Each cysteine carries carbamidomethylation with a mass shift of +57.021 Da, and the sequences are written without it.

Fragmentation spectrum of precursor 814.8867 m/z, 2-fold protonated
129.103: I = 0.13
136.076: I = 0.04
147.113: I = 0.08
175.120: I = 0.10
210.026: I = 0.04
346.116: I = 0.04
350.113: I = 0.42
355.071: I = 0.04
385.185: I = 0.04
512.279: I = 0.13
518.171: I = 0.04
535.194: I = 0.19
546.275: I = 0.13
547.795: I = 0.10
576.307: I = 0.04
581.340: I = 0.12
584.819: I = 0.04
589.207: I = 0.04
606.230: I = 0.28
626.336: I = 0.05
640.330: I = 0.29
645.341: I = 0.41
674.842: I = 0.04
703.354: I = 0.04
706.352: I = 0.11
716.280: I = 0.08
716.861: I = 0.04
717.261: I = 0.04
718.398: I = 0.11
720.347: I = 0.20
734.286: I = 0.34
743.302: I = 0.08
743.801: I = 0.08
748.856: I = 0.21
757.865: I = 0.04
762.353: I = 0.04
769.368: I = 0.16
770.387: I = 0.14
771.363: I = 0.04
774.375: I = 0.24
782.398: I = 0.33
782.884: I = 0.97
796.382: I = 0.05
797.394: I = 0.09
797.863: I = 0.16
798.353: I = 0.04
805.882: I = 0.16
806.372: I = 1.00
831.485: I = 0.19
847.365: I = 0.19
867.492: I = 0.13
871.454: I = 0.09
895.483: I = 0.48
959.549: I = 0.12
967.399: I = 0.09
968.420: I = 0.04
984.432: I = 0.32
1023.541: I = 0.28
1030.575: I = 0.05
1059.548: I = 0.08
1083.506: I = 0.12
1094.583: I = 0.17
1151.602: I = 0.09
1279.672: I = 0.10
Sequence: M(+15.99)REIVHIQAGQCGN 50%; M(+15.99)REIVHLQAGQCGN 50%
Mass alone cannot separate the I and L versions.
Peak identities (first sequence): 350.113 is y3 | 535.194 is y5 | 606.230 is y6 | 734.286 is y7 | 847.365 is y8 | 984.432 is y9 | 1083.506 is y10 | 546.275 is b4 | 645.341 is b5 | 782.398 is b6 | 895.483 is b7 | 1023.541 is b8 | 512.279 is b8 2+ | 1094.583 is b9 | 547.795 is b9 2+ | 1151.602 is b10 | 576.307 is b10 2+ | 1279.672 is b11 | 640.330 is b11 2+ | 720.347 is b12 2+ | 748.856 is b13 2+ | 518.171 is y5-NH3 | 589.207 is y6-NH3 | 717.261 is y7-NH3 | 967.399 is y9-NH3 | 581.340 is b5-CH4SO | 718.398 is b6-CH4SO | 831.485 is b7-CH4SO | 959.549 is b8-CH4SO | 1030.575 is b9-CH4SO | 867.492 is a7 | 782.884 is prec-CH4SO 2+ | 805.882 is prec-H2O 2+ | 806.372 is prec-NH3 2+ | 346.116 is int(GQC) | 385.185 is int(QAGQ)

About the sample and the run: The sample originates from Homo sapiens. The sample: material: glioblastoma cell line cells. Method used for fragmentation: HCD.